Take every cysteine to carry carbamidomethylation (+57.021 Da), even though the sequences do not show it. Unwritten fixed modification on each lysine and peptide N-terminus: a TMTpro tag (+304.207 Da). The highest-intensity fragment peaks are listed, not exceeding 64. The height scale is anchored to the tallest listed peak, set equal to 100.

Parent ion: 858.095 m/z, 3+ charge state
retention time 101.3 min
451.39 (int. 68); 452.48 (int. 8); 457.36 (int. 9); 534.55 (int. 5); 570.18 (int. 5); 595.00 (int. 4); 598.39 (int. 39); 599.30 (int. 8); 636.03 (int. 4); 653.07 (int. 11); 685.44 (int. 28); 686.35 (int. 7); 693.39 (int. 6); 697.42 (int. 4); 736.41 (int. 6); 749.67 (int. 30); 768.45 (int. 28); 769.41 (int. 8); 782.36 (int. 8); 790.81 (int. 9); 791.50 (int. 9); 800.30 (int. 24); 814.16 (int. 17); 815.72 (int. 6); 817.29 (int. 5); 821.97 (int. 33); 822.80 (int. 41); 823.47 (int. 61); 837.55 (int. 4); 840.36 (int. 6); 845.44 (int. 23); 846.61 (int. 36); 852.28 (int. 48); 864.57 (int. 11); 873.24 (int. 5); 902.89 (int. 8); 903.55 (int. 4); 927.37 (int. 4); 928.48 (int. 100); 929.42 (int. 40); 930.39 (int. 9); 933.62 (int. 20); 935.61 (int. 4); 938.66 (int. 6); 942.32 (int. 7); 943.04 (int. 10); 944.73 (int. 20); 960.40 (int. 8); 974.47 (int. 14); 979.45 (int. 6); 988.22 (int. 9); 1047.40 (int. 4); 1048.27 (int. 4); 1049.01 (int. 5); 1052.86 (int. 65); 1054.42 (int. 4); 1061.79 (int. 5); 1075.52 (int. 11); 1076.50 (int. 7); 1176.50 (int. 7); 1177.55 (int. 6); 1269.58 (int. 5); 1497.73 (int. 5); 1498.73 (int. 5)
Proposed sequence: TQYACPPFDLTECSFK - 0.99
Molecular formula: C103[13C]14H176N22[15N]4O34S2; Share of listed intensity explained: 62%; Bond coverage: 11 of 15; Protein's organism: Homo sapiens
Peak annotations:
451.39 (int. 68) <y1>; 452.48 (int. 8) <y1 13C>; 457.36 (int. 9) <n/a>; 534.55 (int. 5) <n/a>; 570.18 (int. 5) <n/a>; 595.00 (int. 4) <y7²⁺>; 598.39 (int. 39) <y2>; 599.30 (int. 8) <y2 13C>; 636.03 (int. 4) <n/a>; 653.07 (int. 11) <n/a>; 685.44 (int. 28) <y3>; 686.35 (int. 7) <y3 13C>; 693.39 (int. 6) <n/a>; 697.42 (int. 4) <b3>; 736.41 (int. 6) <n/a>; 749.67 (int. 30) <b10²⁺>; 768.45 (int. 28) <b4>; 769.41 (int. 8) <b4 13C>; 782.36 (int. 8) <n/a>; 790.81 (int. 9) <b11-H2O²⁺>; 791.50 (int. 9) <n/a>; 800.30 (int. 24) <b11²⁺>; 814.16 (int. 17) <y11-H2O²⁺>; 815.72 (int. 6) <n/a>; 817.29 (int. 5) <n/a>; 821.97 (int. 33) <n/a>; 822.80 (int. 41) <y11²⁺>; 823.47 (int. 61) <n/a>; 837.55 (int. 4) <n/a>; 840.36 (int. 6) <n/a>; 845.44 (int. 23) <y4>; 846.61 (int. 36) <n/a>; 852.28 (int. 48) <precursor-H2O³⁺>; 864.57 (int. 11) <b12²⁺>; 873.24 (int. 5) <n/a>; 902.89 (int. 8) <y12²⁺>; 903.55 (int. 4) <n/a>; 927.37 (int. 4) <n/a>; 928.48 (int. 100) <b5>; 929.42 (int. 40) <b5 13C>; 930.39 (int. 9) <n/a>; 933.62 (int. 20) <n/a>; 935.61 (int. 4) <b13-H2O²⁺>; 938.66 (int. 6) <y13²⁺>; 942.32 (int. 7) <n/a>; 943.04 (int. 10) <n/a>; 944.73 (int. 20) <b13²⁺>; 960.40 (int. 8) <n/a>; 974.47 (int. 14) <y5>; 979.45 (int. 6) <n/a>; 988.22 (int. 9) <b14²⁺>; 1047.40 (int. 4) <n/a>; 1048.27 (int. 4) <n/a>; 1049.01 (int. 5) <n/a>; 1052.86 (int. 65) <n/a>; 1054.42 (int. 4) <n/a>; 1061.79 (int. 5) <n/a>; 1075.52 (int. 11) <y6>; 1076.50 (int. 7) <y6 13C>; 1176.50 (int. 7) <n/a>; 1177.55 (int. 6) <n/a>; 1269.58 (int. 5) <b8>; 1497.73 (int. 5) <b10>; 1498.73 (int. 5) <b10 13C>

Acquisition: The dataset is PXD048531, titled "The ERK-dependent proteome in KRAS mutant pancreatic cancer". This sample is of Homo sapiens origin. Conditions of this sample: material: cultured cells; health: pancreatic ductal adenocarcinoma (KRAS mutant); extract: total peptides (global proteome); multiplexed conditions: SCH772984 1 uM vs vehicle (DMSO), 1 h and 24 h; fraction: 8. The enzyme used for digestion was trypsin. MS/MS on Orbitrap Fusion Lumos, fragmentation by CID. Fragment m/z values are accurate only to about 0.5.